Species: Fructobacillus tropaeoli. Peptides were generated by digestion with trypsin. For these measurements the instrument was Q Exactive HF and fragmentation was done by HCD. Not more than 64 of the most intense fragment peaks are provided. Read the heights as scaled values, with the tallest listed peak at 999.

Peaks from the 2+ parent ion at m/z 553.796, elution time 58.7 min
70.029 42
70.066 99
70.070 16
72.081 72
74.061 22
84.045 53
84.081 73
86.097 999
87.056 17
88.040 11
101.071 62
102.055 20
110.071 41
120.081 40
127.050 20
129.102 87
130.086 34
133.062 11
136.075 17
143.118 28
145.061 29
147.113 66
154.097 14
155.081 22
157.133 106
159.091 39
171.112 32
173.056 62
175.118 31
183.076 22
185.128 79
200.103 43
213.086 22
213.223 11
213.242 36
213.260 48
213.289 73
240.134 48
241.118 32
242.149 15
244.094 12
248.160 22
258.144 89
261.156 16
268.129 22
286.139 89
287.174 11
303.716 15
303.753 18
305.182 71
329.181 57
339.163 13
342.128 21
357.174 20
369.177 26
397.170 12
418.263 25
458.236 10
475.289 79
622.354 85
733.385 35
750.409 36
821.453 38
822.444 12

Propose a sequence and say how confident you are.
N[Deamidated]GLAQFGLGTK - confident

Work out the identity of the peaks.
  147.113 y1
  248.160 y2
  305.182 y3
  418.263 y4
  475.289 y5
  622.354 y6
  750.409 y7
  821.453 y8
  173.056 b2
  286.139 b3
  357.174 b4
  129.102 y1-H2O
  130.086 y1-NH3
  287.174 y3-H2O
  733.385 y7-NH3
  268.129 b3-H2O
  339.163 b4-H2O
  88.040 a1
  145.061 a2
  258.144 a3
  329.181 a4
  143.118 internal-GL-CO
  157.133 internal-LA-CO
  171.112 internal-GL
  185.128 internal-LA
  200.103 internal-AQ
  242.149 internal-GLA
  74.061 imm(T)
  84.045 imm(Q-NH3)
  84.081 imm(K-NH3)
  86.097 imm(L/I)
  101.071 imm(Q)
  120.081 imm(F)

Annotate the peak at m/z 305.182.
m/z 305.182 is labelled y3, which refers to the last 3 residues (GTK), charge 1+.

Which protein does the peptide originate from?
Peptidoglycan transpeptidase (Penicillin-binding protein 2) (FtsI) (R53137_KAKDMLNK_01330, A0ABM9MZK7), residues 479 to 489; number of other genes with the same peptide: 1.

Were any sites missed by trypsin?
None were missed.

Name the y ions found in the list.
y1, y2, y3, y4, y5, y6, y7 and y8.